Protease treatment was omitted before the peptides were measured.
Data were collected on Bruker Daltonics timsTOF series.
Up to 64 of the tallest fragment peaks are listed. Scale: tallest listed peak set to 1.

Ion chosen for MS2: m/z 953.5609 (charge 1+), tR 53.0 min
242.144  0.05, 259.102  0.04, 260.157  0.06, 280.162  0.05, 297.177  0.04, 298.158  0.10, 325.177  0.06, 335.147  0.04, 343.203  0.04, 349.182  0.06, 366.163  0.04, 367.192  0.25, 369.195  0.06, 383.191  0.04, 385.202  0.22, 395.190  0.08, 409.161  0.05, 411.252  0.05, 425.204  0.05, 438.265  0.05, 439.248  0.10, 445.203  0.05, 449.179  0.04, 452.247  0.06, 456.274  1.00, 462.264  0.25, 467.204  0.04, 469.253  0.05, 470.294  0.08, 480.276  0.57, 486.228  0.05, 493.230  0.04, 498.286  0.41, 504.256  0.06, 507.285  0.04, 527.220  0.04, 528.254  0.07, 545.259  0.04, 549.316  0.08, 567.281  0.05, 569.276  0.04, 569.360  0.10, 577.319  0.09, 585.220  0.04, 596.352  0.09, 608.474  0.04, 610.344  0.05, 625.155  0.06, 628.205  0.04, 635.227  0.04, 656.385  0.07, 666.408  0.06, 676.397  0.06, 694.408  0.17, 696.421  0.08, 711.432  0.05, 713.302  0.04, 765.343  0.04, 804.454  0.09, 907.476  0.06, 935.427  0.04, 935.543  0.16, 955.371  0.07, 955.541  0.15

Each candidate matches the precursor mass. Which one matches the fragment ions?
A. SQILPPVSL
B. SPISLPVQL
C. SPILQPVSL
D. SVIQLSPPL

Candidate B, SPISLPVQL. Number of matched b and y ions: 0 for A, 7 for B, 2 for C and 0 for D.

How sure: 99%
Fragment ions: y2 +QL at 260.157 | y4 +PV at 456.274 | y5 +L at 569.360 | y6 +S at 656.385 | b4 at 385.202 | b5 +L at 498.286 | b7 +PV at 694.408 | y2-H2O at 242.144 | y4-H2O at 438.265 | y4-NH3 at 439.248 | b4-H2O at 367.192 | b5-H2O at 480.276 | b6-H2O at 577.319 | b7-H2O at 676.397 | b8-H2O at 804.454 | a5 at 470.294 | a7 at 666.408 | parent-H2O at 935.543 | internal PVQ at 325.177 | internal PISL at 411.252